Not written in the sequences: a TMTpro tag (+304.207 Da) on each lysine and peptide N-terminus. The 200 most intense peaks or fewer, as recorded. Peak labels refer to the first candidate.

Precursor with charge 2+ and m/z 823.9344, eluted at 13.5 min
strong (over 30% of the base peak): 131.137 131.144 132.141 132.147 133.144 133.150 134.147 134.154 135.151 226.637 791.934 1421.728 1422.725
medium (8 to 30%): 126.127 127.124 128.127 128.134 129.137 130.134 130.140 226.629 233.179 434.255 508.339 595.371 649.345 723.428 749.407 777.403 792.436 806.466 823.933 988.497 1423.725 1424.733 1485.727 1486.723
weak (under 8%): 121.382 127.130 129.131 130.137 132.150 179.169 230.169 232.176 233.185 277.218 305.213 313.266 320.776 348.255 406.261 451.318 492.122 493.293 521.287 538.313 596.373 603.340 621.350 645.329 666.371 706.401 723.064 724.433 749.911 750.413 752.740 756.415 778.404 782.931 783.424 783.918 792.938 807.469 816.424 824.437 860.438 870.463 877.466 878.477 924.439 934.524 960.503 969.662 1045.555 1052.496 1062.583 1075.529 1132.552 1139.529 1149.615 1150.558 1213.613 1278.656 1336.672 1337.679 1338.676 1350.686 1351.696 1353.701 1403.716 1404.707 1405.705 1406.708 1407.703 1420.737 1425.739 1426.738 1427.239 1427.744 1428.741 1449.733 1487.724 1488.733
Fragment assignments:
| m/z | ion |
|---|---|
| 451.318 | y1 |
| 508.339 | y2 |
| 595.371 | y3 |
| 723.428 | y4 |
| 870.463 | y5 |
| 1213.613 | y8 |
| 434.255 | b1 |
| 521.287 | b2 |
| 649.345 | b3 |
| 777.403 | b4 |
| 924.439 | b5 |
| 1052.496 | b6 |
| 1139.529 | b7 |
| 706.401 | y4-NH3 |
| 806.466 | y5-CH4SO |
| 934.524 | y6-CH4SO |
| 1062.583 | y7-CH4SO |
| 1149.615 | y8-CH4SO |
| 860.438 | b5-CH4SO |
| 988.497 | b6-CH4SO |
| 1075.529 | b7-CH4SO |
| 1132.552 | b8-CH4SO |
| 406.261 | a1 |
| 493.293 | a2 |
| 621.350 | a3 |
| 749.407 | a4 |
| 791.934 | parent-CH4SO 2+ |
| 823.933 | parent 2+ |
| 305.213 | whole tag |
| 126.127 | reporter |
| 127.124 | reporter |
| 127.130 | reporter |
| 128.127 | reporter |
| 128.134 | reporter |
| 129.131 | reporter |
| 129.137 | reporter |
| 130.134 | reporter |
| 130.137 | reporter |
| 130.140 | reporter |
| 131.137 | reporter |
| 131.144 | reporter |
| 132.141 | reporter |
| 132.147 | reporter |
| 132.150 | reporter |
| 133.144 | reporter |
| 133.150 | reporter |
| 134.147 | reporter |
| 134.154 | reporter |
| 135.151 | reporter |
| 596.373 | y3 isotope |
| 724.433 | y4 isotope |
| 750.413 | a4 isotope |
| 778.404 | b4 isotope |
| 792.436 | parent-CH4SO 2+ isotope |
| 792.938 | parent-CH4SO 2+ 2nd isotope |
| 807.469 | y5-CH4SO isotope |
| 824.437 | parent 2+ isotope |
Best hit: ESQQM(ox)QSGK
Confidence: confident
Formula: C55[13C]14H117N15[15N]4O24S | Error: -2.9 ppm | Share of listed intensity explained: 74% | Bonds covered: 8 of 8 | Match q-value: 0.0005

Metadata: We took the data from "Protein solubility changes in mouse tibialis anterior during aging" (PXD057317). Species: Mus musculus. The sample: material: tibialis anterior muscle; fraction: 54. Cleavage enzyme: trypsin. Instrument = Orbitrap Exploris 480; fragmentation = HCD.